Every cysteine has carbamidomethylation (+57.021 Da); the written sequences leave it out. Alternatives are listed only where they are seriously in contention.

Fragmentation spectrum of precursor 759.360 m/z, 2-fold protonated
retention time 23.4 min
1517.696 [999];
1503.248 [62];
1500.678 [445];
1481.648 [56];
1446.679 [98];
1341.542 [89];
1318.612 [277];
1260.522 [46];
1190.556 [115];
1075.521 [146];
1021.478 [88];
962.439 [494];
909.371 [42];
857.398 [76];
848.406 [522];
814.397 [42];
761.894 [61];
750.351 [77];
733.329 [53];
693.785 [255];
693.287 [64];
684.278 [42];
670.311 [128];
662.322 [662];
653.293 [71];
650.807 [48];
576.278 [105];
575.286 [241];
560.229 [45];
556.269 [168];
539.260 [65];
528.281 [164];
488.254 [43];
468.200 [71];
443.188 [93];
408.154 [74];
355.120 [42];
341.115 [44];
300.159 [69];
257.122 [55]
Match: AQGADINWSSANQR
Conf.: firm, 99%
Modifications: none; Theoretical neutral mass: 1516.7019 Da; Explained intensity: 67%; Backbone bonds with an ion: 10 of 13; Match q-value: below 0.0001; Measured neutral mass: 1516.705 Da; Residues the ladder does not order: A11-R14
Ions assigned:
257.122: b3
443.188: b5
488.254: y4
556.269: b6
575.286: y5
650.807: y12-H2O++
653.293: b7-NH3
662.322: y6
670.311: b7
750.351: parent-H2O++
848.406: y7
962.439: y8
1075.521: y9
1190.556: y10
1318.612: y12
1446.679: y13
1517.696: parent

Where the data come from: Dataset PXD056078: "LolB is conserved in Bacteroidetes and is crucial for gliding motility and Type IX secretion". Sample species: Flavobacterium johnsoniae. Proteins were proteolysed with trypsin. Source instrument: timsTOF Pro.